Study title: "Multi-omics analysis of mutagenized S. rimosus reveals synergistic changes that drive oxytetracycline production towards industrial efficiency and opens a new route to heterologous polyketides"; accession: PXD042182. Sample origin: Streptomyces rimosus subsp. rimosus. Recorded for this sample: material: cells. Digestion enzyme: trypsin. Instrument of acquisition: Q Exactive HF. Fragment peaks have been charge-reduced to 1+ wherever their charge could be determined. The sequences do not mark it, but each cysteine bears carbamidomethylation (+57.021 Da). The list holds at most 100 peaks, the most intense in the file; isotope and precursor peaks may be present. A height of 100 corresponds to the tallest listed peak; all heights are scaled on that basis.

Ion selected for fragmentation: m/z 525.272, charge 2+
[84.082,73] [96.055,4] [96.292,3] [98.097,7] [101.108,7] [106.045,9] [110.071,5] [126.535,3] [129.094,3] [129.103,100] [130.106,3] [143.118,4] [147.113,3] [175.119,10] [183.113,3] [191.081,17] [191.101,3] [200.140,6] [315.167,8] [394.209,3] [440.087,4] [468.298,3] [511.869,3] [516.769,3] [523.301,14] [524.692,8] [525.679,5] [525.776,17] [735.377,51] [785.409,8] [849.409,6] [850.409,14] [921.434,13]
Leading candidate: KADPDYGKR (confident, 99%)
Chemical formula: C45H72N14O15; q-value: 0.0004; Source protein: Catalase (bca2, A0ABY3YYN6); Position in protein: 475-483; Observed mass: 1048.529 Da; Residues the ladder does not order: P4-D5, Y6-K8
Matched peaks: y1 (175.12) | y4 (523.30) | y6 (735.38) | y7 (850.41) | y8 (921.43) | b2 (200.14) | b3 (315.17) | b2-NH3 (183.11) | b4-H2O (394.21) | a1 (101.11) | p-NH3++ (516.77) | Imm-K-NH3 (84.08)